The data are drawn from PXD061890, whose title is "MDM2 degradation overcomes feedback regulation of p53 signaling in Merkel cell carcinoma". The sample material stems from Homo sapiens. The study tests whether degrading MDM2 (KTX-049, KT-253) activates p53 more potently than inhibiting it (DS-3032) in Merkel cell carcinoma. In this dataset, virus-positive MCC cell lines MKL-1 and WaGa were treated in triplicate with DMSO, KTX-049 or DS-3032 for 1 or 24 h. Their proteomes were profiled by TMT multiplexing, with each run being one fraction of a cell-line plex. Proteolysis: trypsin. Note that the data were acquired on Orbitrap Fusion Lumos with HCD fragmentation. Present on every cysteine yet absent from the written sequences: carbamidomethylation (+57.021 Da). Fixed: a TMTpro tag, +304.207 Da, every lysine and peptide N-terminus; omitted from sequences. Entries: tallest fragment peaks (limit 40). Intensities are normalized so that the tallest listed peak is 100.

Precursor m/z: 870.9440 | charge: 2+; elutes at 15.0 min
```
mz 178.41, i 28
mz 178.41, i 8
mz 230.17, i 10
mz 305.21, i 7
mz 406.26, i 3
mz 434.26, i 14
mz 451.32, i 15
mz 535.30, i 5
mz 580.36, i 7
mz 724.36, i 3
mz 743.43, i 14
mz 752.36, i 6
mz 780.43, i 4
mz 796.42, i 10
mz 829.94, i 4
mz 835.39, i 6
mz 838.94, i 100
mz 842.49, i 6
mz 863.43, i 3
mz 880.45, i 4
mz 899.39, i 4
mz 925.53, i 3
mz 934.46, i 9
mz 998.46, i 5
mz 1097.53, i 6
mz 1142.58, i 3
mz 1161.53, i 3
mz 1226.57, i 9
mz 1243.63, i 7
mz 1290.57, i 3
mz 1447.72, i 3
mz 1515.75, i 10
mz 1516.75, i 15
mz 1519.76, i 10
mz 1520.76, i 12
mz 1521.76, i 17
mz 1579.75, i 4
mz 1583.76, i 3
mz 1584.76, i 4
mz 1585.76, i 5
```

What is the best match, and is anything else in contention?
ETGCM[Oxidation]VYEK (prob. 0.99)

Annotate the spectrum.
prec-CH4SO++ 838.94
y1+ 451.32
b1+ 434.26
y3+ 743.43
b6-CH4SO+ 934.46
b8-CH4SO+ 1226.57
y2+ 580.36
y8-CH4SO+ 1243.63
whole tag 305.21
b4+ 752.36
b7-CH4SO+ 1097.53
b5-CH4SO+ 835.39
y4+ 842.49
b2+ 535.30
b6+ 998.46
b5+ 899.39
b7+ 1161.53
y7-CH4SO+ 1142.58
a4+ 724.36
b8+ 1290.57
a1+ 406.26
y5-CH4SO+ 925.53

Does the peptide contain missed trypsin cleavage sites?
None were missed.